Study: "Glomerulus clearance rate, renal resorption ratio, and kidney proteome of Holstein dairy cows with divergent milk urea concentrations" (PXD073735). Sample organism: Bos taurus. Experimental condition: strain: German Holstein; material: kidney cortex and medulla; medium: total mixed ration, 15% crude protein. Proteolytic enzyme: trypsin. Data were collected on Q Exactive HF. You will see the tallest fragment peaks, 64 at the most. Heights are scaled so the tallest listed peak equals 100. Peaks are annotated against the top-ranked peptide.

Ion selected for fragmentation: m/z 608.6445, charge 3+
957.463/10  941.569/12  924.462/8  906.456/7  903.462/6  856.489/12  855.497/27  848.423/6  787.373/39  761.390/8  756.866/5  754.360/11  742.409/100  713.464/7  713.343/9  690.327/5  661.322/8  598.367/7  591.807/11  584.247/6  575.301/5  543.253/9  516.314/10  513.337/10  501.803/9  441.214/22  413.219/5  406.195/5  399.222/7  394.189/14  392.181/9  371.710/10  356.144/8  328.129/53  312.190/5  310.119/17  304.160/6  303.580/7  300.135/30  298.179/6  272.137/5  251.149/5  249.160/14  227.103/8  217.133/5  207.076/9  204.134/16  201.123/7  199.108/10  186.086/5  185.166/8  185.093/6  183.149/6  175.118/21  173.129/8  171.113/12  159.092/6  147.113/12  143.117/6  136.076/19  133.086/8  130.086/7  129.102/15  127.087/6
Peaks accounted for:
y(1) +K	147.113
y(2) +G	204.134
y(4) +SD	406.195
y(5) +H	543.253
y(6) +F	690.327
y(7) +P	787.373
y(7)++	394.189
y(9) +GL	957.463
y(13)++	713.343
y(14)++ +S	756.866
b(2) +TP	199.108
b(3) +L	312.190
b(4) +S	399.222
b(7) +PEE	754.360
b(9) +LG	924.462
y(1)-H2O	129.102
y(1)-NH3	130.086
b(9)-H2O	906.456
a(2)	171.113
internal PEE	356.144
internal PFHSD	584.247
Putative IDs: {"TPLSPEELGLPFHSDGK": "secure, 99%"}
Elemental formula: C82H126N20O27
Calculated monoisotopic mass: 1822.9101 Da
Mass error: +0.8 ppm
Matched intensity: 28%
Taxon: Bos taurus